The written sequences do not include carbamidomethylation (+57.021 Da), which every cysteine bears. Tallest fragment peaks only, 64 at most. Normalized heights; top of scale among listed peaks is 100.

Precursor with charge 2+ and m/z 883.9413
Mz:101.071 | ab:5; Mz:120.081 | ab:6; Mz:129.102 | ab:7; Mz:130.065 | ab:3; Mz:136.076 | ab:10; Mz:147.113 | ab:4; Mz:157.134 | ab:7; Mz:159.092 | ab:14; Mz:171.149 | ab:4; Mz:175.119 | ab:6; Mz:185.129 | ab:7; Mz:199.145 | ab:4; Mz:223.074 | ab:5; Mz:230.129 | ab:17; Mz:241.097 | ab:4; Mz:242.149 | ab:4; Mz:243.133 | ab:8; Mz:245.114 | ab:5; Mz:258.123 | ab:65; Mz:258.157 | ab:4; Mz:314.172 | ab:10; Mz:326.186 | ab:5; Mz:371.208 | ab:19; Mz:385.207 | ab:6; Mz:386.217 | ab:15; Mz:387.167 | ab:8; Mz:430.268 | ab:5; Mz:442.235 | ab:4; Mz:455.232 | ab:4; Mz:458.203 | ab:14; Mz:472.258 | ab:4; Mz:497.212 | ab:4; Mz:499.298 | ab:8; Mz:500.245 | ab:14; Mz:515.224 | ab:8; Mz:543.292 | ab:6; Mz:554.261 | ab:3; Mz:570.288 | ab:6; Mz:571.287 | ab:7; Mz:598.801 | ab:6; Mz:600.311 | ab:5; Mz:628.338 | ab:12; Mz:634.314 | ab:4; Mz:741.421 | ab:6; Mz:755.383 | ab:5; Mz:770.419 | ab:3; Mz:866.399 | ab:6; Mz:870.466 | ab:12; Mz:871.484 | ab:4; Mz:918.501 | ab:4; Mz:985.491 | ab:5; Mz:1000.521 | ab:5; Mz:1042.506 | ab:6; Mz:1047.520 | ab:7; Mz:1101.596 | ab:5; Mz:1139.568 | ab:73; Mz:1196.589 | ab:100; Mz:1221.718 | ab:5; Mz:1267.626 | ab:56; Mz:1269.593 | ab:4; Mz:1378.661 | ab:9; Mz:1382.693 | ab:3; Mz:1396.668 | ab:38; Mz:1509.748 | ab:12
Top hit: WAIEAGPGDELEIGGPR
Match confidence: confident, 99%
PTMs: none
Molecular formula: C78H119N21O26
Calculated mass: 1765.8635 Da
Error: +2.6 ppm
Explained intensity: 77%
Fragment assignments: [(157.134, "internal AI-CO"), (159.092, "imm. W"), (175.119, "y_1"), (185.129, "internal AI"), (230.129, "a_2"), (243.133, "internal IE"), (258.123, "b_2"), (314.172, "internal AIE"), (371.208, "b_3"), (385.207, "internal AIEA"), (386.217, "y_4"), (472.258, "a_4"), (499.298, "y_5"), (500.245, "b_4"), (543.292, "a_5"), (570.288, "y_11²⁺"), (571.287, "b_5"), (598.801, "y_12²⁺"), (628.338, "y_6"), (634.314, "y_13²⁺"), (741.421, "y_7"), (755.383, "y_15²⁺"), (870.466, "y_8"), (985.491, "y_9"), (1042.506, "y_10"), (1139.568, "y_11"), (1196.589, "y_12"), (1267.626, "y_13"), (1378.661, "y_14-H2O"), (1396.668, "y_14"), (1509.748, "y_15")]

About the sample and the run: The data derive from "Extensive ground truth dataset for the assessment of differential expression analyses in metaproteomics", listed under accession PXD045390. The peptides result from digestion with trypsin. Acquisition: HCD on Orbitrap Exploris 480.